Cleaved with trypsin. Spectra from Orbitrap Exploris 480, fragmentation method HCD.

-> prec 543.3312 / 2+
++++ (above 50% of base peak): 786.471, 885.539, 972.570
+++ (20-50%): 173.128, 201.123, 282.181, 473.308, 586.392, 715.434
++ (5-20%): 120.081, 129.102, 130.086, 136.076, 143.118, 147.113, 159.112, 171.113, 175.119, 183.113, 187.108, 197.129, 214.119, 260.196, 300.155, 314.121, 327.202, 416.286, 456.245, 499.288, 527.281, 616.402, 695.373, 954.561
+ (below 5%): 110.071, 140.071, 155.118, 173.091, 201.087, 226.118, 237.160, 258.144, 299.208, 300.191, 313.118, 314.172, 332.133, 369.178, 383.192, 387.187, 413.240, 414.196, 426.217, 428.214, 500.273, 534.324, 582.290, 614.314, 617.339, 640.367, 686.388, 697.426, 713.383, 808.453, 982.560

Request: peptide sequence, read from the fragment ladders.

The neutral mass is 1084.648 Da for the 2+ precursor at m/z 543.3312.

The y ladder begins at 19.018 (water plus a proton) and is read from the C-terminus:
y1 147.113: +128.095 = K
y2 260.196: +113.083 = L/I
y? 416.286: +156.090 = possibly R, or G + V (order not shown)
y? 473.308: +57.022 = G
y? 586.392: +113.084 = L/I
y? 715.434: +129.042 = E
y? 786.471: +71.037 = A
y? 885.539: +99.068 = V
y? 972.570: +87.031 = S
Gap from the last y ion to MH+: 113.09 = L/I

Series: b; read from: N-terminus; start: a proton (1.007):
b2 201.123: +200.116 = possibly L/I + S, or T + V (order not shown)
b3 300.191: +99.068 = V
b5 500.273: +200.082 = possibly A + E (order not shown)

Reading, N- to C-terminus: LSVAELG<gap 156.090>LK (unresolved stretches are given as masses). Each L may be isoleucine.

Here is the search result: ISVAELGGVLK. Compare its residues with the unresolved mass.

156.090 = GV (calculated 156.090)
Calculated mass 1084.649 Da; observed 1084.648 Da.

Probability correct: 0.99
Ions assigned: y1-H2O+ 129.102 | y1-NH3+ 130.086 | int VA-CO 143.118 | y1+ 147.113 | int SV-CO 159.112 | int VA 171.113 | int AE-CO 173.091 | a2+ 173.128 | b2-H2O+ 183.113 | int SV 187.108 | int AE 201.087 | b2+ 201.123 | int GGV 214.119 | y5++ 237.160 | int SVA 258.144 | y2+ 260.196 | b3-H2O+ 282.181 | int VAE 300.155 | b3+ 300.191 | int AEL 314.172 | int LGGV 327.202 | int SVAE 387.187 | int VAEL 413.240 | y4+ 416.286 | y5+ 473.308 | b5+ 500.273 | prec-H2O++ 534.324 | y6+ 586.392 | y7-H2O+ 697.426 | y7+ 715.434 | y8+ 786.471 | b9-H2O+ 808.453 | y9+ 885.539 | y10-H2O+ 954.561 | y10+ 972.570